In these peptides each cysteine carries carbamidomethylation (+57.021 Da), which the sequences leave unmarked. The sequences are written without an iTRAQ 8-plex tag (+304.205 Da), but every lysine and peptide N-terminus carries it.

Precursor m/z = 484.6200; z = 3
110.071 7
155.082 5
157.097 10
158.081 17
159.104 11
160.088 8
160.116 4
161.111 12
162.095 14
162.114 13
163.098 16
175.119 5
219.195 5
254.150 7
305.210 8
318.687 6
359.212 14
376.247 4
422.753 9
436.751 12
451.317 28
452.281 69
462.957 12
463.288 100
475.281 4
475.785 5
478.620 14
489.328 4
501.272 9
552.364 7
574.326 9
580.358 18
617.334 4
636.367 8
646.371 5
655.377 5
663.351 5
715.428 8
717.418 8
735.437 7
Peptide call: ALM(ox)VHEK (99%)
Modified residues: oxidation on M3
Precursor mass error: -3.1 ppm
Matched intensity: 47%
Backbone bonds with an ion: 6 of 6
Cleavage: one end was not made by the enzyme
Order not shown by the fragments: none
Identified fragments:
- 110.071: immonium H
- 305.210: tag ion
- 359.212: y3++
- 376.247: b1+
- 436.751: b5++
- 451.317: y1+
- 463.288: parent-CH4SO+++
- 478.620: parent-H2O+++
- 489.328: b2+
- 501.272: b6++
- 580.358: y2+
- 636.367: b3+
- 717.418: y3+
- 735.437: b4+

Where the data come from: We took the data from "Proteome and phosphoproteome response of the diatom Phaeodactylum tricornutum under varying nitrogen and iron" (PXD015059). Sample: Phaeodactylum tricornutum. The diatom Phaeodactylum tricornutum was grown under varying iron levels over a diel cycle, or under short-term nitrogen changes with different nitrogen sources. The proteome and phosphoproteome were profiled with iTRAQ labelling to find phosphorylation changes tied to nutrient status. The sample: material: cells. Digestion of the proteins employed trypsin. These spectra were measured on LTQ Orbitrap Velos.